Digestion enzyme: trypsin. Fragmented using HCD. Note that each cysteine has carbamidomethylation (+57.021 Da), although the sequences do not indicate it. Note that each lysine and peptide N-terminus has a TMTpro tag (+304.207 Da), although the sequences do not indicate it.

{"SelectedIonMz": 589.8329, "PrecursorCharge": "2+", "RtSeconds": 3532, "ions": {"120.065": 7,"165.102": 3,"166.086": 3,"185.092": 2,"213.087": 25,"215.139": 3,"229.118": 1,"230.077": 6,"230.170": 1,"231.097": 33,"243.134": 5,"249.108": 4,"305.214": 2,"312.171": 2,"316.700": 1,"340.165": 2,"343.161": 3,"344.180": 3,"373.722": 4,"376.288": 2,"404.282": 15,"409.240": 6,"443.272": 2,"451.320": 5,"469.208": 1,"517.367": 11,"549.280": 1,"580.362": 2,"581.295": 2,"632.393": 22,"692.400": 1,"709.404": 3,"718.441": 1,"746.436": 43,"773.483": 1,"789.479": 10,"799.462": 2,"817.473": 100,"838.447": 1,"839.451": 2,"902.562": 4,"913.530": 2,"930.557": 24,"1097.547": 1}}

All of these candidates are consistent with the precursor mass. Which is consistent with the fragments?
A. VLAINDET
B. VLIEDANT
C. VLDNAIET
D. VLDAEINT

Selected: C, VLDNAIET. Counting the matched b and y ions gives 5 for A, 3 for B, 8 for C and 4 for D.

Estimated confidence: 99%
Interpreted peaks: y1+ at 120.065; IE-CO internal at 215.139; LD internal at 229.118; DN internal at 230.077; y2-H2O+ at 231.097; IE internal at 243.134; y2+ at 249.108; cleaved tag at 305.214; LDN internal at 343.161; y3-H2O+ at 344.180; a1+ at 376.288; b1+ at 404.282; b2+ at 517.367; b3+ at 632.393; a4+ at 718.441; b4+ at 746.436; a5+ at 789.479; b5-H2O+ at 799.462; b5+ at 817.473; a6+ at 902.562; b6-NH3+ at 913.530; b6+ at 930.557